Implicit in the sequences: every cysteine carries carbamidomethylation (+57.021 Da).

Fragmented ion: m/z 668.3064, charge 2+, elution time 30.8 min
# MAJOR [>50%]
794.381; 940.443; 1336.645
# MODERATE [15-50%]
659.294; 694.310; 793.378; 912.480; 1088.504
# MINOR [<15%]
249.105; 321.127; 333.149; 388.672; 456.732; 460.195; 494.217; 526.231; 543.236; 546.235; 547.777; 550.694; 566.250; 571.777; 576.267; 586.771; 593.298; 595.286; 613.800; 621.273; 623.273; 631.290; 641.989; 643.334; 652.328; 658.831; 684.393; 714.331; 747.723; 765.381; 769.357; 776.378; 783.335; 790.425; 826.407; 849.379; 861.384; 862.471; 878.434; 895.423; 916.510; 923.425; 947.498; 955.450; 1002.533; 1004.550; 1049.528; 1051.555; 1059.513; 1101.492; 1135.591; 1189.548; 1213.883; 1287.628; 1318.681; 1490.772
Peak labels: [(249.105, "y2 +TE"), (543.236, "y4 +FF"), (623.273, "b5"), (694.310, "b6 +A"), (793.378, "b7 +V"), (940.443, "b8 +F"), (923.425, "b8-17"), (765.381, "a7")]
Peptide: NLHEEAVFFTE
Confidence: 98%
Modified residues: none
Elemental formula: C61H86N14O20
Matched intensity: 30%
Bond coverage: 5 of 10
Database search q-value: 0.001
From protein: Zn(2)-C6 fungal-type domain-containing protein (PDIGIT_LOCUS1083, A0A9W4U478)
Position in protein: 361-371
Organism: Periconia digitata
Observed mass: 1334.598 Da
Residues the ladder does not order: N1-E5, T10-E11

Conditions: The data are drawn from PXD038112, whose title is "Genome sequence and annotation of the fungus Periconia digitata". Taxonomy: Periconia digitata. Sample conditions: strain: Y3 (CNCM I-4278); material: mycelium. Protease: trypsin. The instrument used was timsTOF Pro.